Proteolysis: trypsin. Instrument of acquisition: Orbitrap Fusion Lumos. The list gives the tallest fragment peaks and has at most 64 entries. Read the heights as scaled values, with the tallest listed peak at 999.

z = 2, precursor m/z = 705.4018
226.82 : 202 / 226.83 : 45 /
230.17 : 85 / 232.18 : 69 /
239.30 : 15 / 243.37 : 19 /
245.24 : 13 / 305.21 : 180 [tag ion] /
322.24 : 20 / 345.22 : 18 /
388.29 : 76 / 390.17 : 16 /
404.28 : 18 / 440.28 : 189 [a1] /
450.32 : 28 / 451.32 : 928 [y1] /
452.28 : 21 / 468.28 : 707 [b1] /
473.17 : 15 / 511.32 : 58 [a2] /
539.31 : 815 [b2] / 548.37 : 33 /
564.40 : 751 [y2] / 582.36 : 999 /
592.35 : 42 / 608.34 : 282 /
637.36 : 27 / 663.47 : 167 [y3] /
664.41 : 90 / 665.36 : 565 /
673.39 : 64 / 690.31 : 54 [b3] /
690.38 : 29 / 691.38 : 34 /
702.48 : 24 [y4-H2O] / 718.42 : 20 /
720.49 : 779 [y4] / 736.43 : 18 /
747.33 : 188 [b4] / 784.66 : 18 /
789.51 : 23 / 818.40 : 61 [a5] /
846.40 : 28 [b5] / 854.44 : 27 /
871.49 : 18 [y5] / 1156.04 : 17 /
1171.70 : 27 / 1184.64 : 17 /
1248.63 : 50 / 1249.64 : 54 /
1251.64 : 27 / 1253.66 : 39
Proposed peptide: (tmtpro)-YAC(triox)GVIK(tmtpro)
Confidence: 0.90
Alternative assignments: none
PTMs: a TMTpro tag on the N-terminus, trioxidation on C3 and a TMTpro tag on K7
Formula: C50[13C]14H106N10[15N]4O18S
Bond coverage: 6 of 6
Neutral mass: 1408.789 Da
Order not fixed by the main ion series: none